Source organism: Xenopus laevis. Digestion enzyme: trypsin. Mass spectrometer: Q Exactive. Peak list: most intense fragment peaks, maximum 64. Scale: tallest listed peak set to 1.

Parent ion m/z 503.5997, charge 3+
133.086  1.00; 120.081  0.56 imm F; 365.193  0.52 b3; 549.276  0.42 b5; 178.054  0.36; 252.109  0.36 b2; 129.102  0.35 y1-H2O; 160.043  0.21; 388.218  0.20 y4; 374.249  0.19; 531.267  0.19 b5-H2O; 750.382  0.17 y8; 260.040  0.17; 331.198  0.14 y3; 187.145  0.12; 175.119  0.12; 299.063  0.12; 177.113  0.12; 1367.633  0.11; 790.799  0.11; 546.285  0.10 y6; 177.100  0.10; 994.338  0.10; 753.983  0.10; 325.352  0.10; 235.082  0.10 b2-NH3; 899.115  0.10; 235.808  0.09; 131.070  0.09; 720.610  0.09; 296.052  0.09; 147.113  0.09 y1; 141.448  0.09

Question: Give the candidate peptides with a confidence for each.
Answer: NHIPSPIGFASGPSK
Match confidence: very strong, 99%

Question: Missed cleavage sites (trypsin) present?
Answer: Zero.

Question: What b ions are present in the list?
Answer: b2, b3 and b5.

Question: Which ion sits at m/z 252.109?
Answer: What appears at m/z 252.109 is b2, namely the first 2 residues (NH), charge 1+.